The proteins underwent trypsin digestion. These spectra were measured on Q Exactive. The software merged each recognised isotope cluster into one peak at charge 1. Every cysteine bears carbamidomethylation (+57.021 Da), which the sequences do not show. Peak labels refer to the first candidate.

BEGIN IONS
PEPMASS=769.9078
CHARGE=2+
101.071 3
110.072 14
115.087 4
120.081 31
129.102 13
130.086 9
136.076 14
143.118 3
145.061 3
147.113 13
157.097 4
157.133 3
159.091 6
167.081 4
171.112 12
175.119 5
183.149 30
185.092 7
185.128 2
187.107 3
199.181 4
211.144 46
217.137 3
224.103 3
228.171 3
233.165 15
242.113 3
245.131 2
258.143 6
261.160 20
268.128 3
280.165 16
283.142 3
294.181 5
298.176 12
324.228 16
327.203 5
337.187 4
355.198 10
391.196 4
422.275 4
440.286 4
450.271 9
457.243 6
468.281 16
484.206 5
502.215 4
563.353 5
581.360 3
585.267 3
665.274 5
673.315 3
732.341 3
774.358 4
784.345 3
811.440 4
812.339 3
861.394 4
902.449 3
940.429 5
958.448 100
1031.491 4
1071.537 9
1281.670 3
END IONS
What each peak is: 147.113 y1 +K; 294.181 y2 +F; 457.243 y3 +Y; 673.315 y5 +SE; 774.358 y6 +T; 861.394 y7 +S; 958.448 y8 +P; 1071.537 y9 +L; 1281.670 y11 +PL; 171.112 b2 +IG; 258.143 b3 +S; 355.198 b4 +P; 468.281 b5 +L; 581.360 b6 +L; 129.102 y1-H2O; 130.086 y1-NH3; 940.429 y8-H2O; 337.187 b4-H2O; 450.271 b5-H2O; 563.353 b6-H2O; 143.118 a2; 327.203 a4; 440.286 a5; 145.061 internal-GS; 157.097 internal-SP-CO; 167.081 internal-SP-H2O; 183.149 internal-PL-CO; 185.092 internal-SP; 211.144 internal-PL; 224.103 internal-GSP-H2O; 242.113 internal-GSP; 280.165 internal-SPL-H2O; 298.176 internal-SPL; 324.228 internal-PLL; 502.215 internal-PSTSE; 665.274 internal-PSTSEY; 120.081 Imm-F; 136.076 Imm-Y
Best candidate: IGSPLLPSTSEYFK [0.99]
Elemental formula: C72H111N15O22; Monoisotopic mass: 1537.8028 Da; Precursor mass error: -1.1 ppm; Matched intensity: 78%; Cleavages seen: 11 of 13; Observed mass: 1537.801 Da; Residues the ladder does not order: I1-G2, S10-E11